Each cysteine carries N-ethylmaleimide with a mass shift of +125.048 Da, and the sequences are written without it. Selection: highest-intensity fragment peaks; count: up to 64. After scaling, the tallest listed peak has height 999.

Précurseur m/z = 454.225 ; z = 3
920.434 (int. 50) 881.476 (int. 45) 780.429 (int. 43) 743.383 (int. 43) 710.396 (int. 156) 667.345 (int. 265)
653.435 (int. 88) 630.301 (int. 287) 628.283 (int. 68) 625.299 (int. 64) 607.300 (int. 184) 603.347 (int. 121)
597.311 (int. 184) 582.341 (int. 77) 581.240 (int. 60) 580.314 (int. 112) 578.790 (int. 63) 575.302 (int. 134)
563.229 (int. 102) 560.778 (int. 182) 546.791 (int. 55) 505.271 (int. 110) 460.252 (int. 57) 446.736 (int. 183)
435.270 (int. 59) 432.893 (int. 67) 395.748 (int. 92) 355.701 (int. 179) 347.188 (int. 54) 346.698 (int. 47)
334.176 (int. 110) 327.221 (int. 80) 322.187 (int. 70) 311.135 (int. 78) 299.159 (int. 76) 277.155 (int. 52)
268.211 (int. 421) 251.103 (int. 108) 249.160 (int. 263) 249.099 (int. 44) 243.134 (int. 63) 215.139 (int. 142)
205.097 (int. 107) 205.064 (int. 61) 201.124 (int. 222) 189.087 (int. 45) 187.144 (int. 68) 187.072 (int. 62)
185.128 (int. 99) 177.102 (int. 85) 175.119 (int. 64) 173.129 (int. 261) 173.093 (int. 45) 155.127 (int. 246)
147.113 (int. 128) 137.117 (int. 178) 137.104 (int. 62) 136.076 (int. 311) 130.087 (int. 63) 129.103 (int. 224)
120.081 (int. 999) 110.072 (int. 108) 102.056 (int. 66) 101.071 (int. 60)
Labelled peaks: y1 +K = 147.113, y5 = 580.314, y6 +S = 667.345, y6²⁺ = 334.176, y7 +L = 780.429, y8 +T = 881.476, y10²⁺ +GA = 505.271, y11²⁺ +M[Oxidation] = 578.790, y12²⁺ +G = 607.300, b2 +FG = 205.097, b6 = 581.240, y1-H2O = 129.103, y1-NH3 = 130.087, y6-CH4SO = 603.347, y11-CH4SO²⁺ = 546.791, y12-CH4SO²⁺ = 575.302, b6-H2O = 563.229, a2 = 177.102, precursor-CH4SO³⁺ = 432.893, imm. F = 120.081
Call: FGM[Oxidation]GATLSGTM[Oxidation]KK 0.99
PTMs: oxidation on M3 and oxidation on M11 | Elemental formula: C57H97N15O19S2 | Monoisotopic mass: 1359.6527 Da | Share of listed intensity explained: 37%

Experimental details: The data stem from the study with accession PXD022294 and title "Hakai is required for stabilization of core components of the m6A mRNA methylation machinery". The biological source of the sample is Drosophila melanogaster. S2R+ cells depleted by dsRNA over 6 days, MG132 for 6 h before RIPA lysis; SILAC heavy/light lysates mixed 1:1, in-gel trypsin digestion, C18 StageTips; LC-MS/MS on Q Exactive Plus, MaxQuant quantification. Experimental condition: strain: S2R+; material: cells; silac mix: Hakai knockdown (heavy) vs lacZ control knockdown (light), forward. Protein cleavage by trypsin. The peptide ions were fragmented by HCD; the mass spectrometer was Q Exactive Plus.